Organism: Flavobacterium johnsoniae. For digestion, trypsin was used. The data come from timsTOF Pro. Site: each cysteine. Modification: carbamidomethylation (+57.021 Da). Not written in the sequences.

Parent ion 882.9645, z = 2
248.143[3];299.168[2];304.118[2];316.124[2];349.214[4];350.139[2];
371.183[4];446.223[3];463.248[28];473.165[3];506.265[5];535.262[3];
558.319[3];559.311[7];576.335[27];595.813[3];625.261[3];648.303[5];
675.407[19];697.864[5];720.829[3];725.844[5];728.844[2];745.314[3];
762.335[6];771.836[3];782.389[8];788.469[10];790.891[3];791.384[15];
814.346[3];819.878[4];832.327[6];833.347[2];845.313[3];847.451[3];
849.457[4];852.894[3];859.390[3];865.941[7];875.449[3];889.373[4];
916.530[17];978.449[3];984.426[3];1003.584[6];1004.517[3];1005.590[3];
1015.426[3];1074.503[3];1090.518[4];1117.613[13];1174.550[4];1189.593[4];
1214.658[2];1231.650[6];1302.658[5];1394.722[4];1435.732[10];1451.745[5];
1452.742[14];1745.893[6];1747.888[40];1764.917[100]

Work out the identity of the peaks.
m/z 349.214: y3
m/z 463.248: y4
m/z 576.335: y5
m/z 675.407: y6
m/z 916.530: y8
m/z 1003.584: y9
m/z 1117.613: y10
m/z 559.311: y10(2+)
m/z 1231.650: y11
m/z 1394.722: y12
m/z 697.864: y12(2+)
m/z 1451.745: y13
m/z 790.891: y14(2+)
m/z 847.451: y15(2+)
m/z 648.303: b6
m/z 762.335: b7
m/z 1090.518: b10
m/z 1189.593: b11
m/z 1302.658: b12
m/z 446.223: y4-17
m/z 558.319: y5-18
m/z 1214.658: y11-17
m/z 782.389: y14-17(2+)
m/z 745.314: b7-17
m/z 1764.917: parent
m/z 316.124: internal-NNS

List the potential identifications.
ALEGYNNSQLVLNTTK
Confidence in the match: 99%

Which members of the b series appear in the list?
b6, b7, b10, b11 and b12.

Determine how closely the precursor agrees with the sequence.
The deviation from the calculated m/z of 882.9600 is +5.1 ppm.

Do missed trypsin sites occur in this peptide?
No, none.